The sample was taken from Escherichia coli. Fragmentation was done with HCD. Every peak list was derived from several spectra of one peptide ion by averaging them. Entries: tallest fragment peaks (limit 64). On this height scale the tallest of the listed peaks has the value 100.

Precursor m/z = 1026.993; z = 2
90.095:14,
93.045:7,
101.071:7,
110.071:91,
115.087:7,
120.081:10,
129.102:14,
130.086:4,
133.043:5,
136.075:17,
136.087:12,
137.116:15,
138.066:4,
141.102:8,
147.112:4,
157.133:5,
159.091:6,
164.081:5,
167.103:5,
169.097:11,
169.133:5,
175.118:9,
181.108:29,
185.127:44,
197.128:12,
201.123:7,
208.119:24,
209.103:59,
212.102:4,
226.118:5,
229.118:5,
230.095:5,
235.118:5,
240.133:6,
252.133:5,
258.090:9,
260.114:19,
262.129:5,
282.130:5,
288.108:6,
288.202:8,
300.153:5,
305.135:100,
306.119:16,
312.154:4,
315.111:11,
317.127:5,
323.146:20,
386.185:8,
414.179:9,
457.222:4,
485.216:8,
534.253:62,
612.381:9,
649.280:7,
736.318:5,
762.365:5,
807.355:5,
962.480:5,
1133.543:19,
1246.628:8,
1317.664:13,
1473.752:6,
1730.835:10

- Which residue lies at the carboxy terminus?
  That is arginine (R).

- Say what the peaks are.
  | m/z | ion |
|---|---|
| 185.127 | y1 |
| 300.153 | y2 |
| 534.253 | y4 |
| 649.280 | y5 |
| 762.365 | y6 |
| 962.480 | y8 |
| 1133.543 | y10 |
| 1246.628 | y11 |
| 1317.664 | y12 |
| 1473.752 | y14 |
| 1730.835 | y16 |
| 209.103 | b2 |
| 323.146 | b3 |
| 736.318 | b7 |
| 807.355 | b8 |
| 305.135 | b3-H2O |
| 306.119 | b3-NH3 |
| 181.108 | a2 |
| 201.123 | int SI |
| 212.102 | int NP |
| 229.118 | int LD |
| 230.095 | int PC(cam)-CO |
| 258.090 | int PC(cam) |
| 315.111 | int PC(cam)G |
| 317.127 | int C(cam)GV |
| 414.179 | int PC(cam)GV |
| 485.216 | int PC(cam)GVA |
| 110.071 | immonium H |
| 133.043 | immonium C(cam) |
| 136.075 | immonium Y |

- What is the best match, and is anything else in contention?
  HANPC(cam)GVAIGNSILDAYDR(+10) (99%)

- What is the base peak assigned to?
  m/z 305.135 is b3-H2O: the first 3 residues (HAN), charge 1+ after loss of water.

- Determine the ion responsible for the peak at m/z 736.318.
  Assignment for m/z 736.318: b7, i.e. the first 7 residues (HANPCGV), charge 1+.